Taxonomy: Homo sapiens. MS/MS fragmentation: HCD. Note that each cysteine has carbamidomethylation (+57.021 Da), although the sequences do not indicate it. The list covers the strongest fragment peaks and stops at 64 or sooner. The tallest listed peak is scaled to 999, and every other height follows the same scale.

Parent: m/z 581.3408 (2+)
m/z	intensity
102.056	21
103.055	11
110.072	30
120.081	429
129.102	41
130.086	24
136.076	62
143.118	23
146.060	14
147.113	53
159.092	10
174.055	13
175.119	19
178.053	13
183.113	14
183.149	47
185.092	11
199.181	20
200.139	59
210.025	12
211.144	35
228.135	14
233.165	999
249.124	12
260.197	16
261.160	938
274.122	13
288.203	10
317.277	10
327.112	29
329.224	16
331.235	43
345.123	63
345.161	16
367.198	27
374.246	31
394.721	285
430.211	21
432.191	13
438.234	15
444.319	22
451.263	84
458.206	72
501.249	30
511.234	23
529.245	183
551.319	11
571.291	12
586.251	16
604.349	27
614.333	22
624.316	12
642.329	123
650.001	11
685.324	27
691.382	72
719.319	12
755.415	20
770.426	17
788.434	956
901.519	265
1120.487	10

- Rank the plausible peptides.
  FIIPSCIAIK
Estimated confidence: near certain

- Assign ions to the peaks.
  a2 (233.165), y7 (788.434), b2 (261.160), imm F (120.081), y7++ (394.721), y8 (901.519), internal PSCIA (529.245), internal PSCIAI (642.329), y8++ (451.263), y6 (691.382), internal IPSC (458.206), internal PSC (345.123), y1 (147.113), internal IP-CO (183.149), y3 (331.235), y1-H2O (129.102), internal IP (211.144), b3 (374.246), internal PSC-H2O (327.112), y5 (604.349), y1-NH3 (130.086), y4 (444.319), y7-H2O (770.426), internal CIA (345.161), y2 (260.197), internal CI (274.122), internal SCIA (432.191), internal PS (185.092)

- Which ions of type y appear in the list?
  y1, y2, y3, y4, y5, y6, y7 and y8.

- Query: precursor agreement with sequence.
  The calculated m/z equals 581.3387; accordingly, the error equals +3.7 ppm.

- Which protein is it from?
  Actin-related protein 3 (ACTR3, P61158), residues 29 to 38.

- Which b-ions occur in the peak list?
  b2 and b3.